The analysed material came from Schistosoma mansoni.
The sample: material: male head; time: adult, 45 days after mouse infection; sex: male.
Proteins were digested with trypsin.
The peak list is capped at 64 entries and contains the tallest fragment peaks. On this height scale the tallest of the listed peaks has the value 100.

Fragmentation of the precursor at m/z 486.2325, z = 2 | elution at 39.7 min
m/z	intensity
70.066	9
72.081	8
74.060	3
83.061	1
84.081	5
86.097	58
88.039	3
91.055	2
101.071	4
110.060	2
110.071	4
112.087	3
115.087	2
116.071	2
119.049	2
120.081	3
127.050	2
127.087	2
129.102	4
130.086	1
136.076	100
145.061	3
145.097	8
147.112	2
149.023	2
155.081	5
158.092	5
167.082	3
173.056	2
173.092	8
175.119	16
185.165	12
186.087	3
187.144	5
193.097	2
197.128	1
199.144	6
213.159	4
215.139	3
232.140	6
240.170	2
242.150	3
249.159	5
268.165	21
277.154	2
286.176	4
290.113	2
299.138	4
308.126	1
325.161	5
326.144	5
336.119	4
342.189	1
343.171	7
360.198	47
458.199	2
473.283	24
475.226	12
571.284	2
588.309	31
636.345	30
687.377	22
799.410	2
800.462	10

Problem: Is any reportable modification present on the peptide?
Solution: No, nothing to report.

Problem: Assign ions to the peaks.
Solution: 86.097 (imm(L/I)), 88.039 (a1), 101.071 (imm(Q)), 112.087 (imm(R-NH3)), 136.076 (imm(Y)), 145.061 (a2), 158.092 (y1-NH3), 173.056 (b2), 175.119 (y1), 186.087 (int(QG)), 232.140 (y2), 242.150 (int(IQ)), 249.159 (int(YI-CO)), 277.154 (int(YI)), 308.126 (a3), 336.119 (b3), 342.189 (y3-H2O), 343.171 (y3-NH3), 360.198 (y3), 473.283 (y4), 636.345 (y5), 799.410 (y6)

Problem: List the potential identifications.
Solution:
1) DGYYIQGR, 99%
Likely co-fragmented peptide: ATLVLDGQR [z=2] - 173.092 (b2), 286.176 (b3), 475.226 (y4), 588.309 (y5), 687.377 (y6), 800.462 (y7)